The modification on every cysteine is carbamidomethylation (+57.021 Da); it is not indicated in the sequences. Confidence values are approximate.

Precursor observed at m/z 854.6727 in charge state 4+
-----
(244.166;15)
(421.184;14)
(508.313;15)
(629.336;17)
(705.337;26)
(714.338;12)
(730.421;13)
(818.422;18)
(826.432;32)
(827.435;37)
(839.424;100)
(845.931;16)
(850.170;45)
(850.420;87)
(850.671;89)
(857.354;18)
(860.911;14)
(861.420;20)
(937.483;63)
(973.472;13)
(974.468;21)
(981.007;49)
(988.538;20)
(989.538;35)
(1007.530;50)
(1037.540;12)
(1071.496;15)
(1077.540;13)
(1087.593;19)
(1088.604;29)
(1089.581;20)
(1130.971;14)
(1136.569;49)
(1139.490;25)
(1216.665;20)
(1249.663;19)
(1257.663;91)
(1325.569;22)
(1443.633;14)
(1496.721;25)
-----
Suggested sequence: QGTGNEMRPGAGWLSPVPEGHPASALLCAEAVR (prob. 0.90)
Modified residues: only the fixed ones
Matched intensity: 64%
Backbone bonds with an ion: 9 of 32
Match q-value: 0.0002
From protein: DUF1688 family protein (H16_B1596, Q0K0U3)
Location: 15-47
Organism: Cupriavidus necator
Observed mass: 3414.662 Da
Residues the ladder does not order: Q1-G2, T3-W13, P16-V17, P18-H21, P22-A23, S24-L26, C28-R33
Identified fragments:
- 421.184: int. PEGH
- 629.336: y12^2+
- 705.337: y6
- 818.422: y7
- 839.424: y16^2+
- 850.170: prec-H2O^4+
- 850.420: prec-NH3^4+
- 850.671: prec-NH3^4+ iso1
- 857.354: b8-NH3
- 860.911: b17-H2O^2+
- 861.420: b17-NH3^2+
- 937.483: y18^2+
- 974.468: b19-NH3^2+
- 981.007: y19^2+
- 1037.540: y20^2+
- 1071.496: b21-NH3^2+
- 1077.540: y31^3+
- 1089.581: y10
- 1139.490: b12-NH3
- 1257.663: y12
- 1325.569: b13-NH3
Apparently also in the isolation window: IVSCLEGGYNLSALGR, 2+, precursor 854.94. Ions: y7 730.421, y10 1007.530, y11 1136.569, y12 1249.663, y14 1496.721

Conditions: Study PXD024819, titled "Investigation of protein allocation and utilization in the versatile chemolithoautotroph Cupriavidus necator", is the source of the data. Biological source: Cupriavidus necator H16. Sample conditions: strain: H16 (DSM 428); genome: GCA_000009285.2; material: whole cells; setting: chemostat steady state; medium: minimal medium, ammonium limitation (fructose carbon source); dilution rate: 0.25 per hour. Proteins were cut into peptides with trypsin. Mass spectrometer: Q Exactive HF. Fragmentation method: HCD.